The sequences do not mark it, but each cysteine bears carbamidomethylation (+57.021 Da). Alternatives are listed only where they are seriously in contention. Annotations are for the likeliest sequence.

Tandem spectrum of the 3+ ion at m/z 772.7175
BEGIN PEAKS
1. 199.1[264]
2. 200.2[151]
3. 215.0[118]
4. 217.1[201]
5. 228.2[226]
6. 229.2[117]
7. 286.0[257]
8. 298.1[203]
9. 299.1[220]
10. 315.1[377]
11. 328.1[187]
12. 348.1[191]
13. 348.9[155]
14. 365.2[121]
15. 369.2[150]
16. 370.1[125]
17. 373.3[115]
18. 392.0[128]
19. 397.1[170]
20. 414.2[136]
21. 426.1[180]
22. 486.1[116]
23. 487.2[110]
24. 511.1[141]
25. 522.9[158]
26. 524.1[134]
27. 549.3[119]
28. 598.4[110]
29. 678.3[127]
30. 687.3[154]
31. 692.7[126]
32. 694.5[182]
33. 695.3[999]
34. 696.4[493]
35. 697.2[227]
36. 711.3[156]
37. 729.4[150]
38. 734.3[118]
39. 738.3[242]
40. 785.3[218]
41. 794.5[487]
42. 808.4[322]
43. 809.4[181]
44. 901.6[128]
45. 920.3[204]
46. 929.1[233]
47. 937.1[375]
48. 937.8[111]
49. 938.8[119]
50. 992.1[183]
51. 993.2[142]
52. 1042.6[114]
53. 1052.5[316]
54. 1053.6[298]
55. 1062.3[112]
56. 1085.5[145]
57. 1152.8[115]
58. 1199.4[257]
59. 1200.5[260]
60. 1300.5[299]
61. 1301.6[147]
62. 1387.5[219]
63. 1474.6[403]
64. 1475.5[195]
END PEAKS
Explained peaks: 397.1 is y3; 511.1 is y4; 598.4 is y5; 695.3 is y6; 348.1 is y6^2; 808.4 is y7; 1052.5 is y9; 1199.4 is y10; 1300.5 is y11; 1387.5 is y12; 694.5 is y12^2; 1474.6 is y13; 738.3 is y13^2; 794.5 is y14^2; 901.6 is y16^2; 937.1 is y17^2; 217.1 is b2; 678.3 is y6-17; 920.3 is y8-17; 298.1 is b3-18; 426.1 is b4-18; 711.3 is b7-18; 199.1 is y3^2 or b2-18; 696.4 is y6 isotope; 809.4 is y7 isotope; 1301.6 is y11 isotope; 1475.5 is y13 isotope
ID: ESVQADVISSTFDELPSNHIK
Match probability: 0.99
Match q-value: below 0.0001 | Source protein: Transcription termination factor Rho (rho, D6GTU2) | Protein positions: 270-290 | Species: Filifactor alocis | Residues the ladder does not order: E1-S2, V3-Q4, D6-V7, D13-E14, H19-K21

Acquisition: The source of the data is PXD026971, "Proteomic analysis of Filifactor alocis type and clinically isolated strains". In terms of species, the sample is from Filifactor alocis. Sample details: material: cells; medium: fastidious anaerobe agar; time: 3 days; extract: tryptic digest (PreOmics iST). Peptides were produced with trypsin as the protease. Fragmentation by HCD; spectra measured on Orbitrap Fusion. Fragments were measured at unit resolution, so match them within 0.5 m/z.